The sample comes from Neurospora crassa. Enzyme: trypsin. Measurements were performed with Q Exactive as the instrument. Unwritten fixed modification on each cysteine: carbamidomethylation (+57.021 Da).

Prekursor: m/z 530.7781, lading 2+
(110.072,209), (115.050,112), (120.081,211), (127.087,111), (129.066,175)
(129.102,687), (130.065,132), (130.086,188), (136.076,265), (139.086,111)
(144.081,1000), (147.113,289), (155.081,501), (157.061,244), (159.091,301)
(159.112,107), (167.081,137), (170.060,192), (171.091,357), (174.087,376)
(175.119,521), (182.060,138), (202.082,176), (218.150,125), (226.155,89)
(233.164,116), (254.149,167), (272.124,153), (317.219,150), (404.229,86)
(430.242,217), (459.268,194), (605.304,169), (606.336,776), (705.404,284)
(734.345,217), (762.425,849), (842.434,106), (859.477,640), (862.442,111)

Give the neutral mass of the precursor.
1059.542 Da, where the mass equals 2 times (m/z − 1.00728).

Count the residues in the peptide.
It contains 10 residues.

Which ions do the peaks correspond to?
y1 +R 175.119
y4 +NAV 459.268
y5 +F 606.336
y6 +V 705.404
y7 +G 762.425
y8 +P 859.477
y8²⁺ 430.242
b2 +NS 202.082
a2 174.087
internal PGV 254.149
Imm-F 120.081

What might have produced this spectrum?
{"NSPGVFNAVR": "confident, 99%"}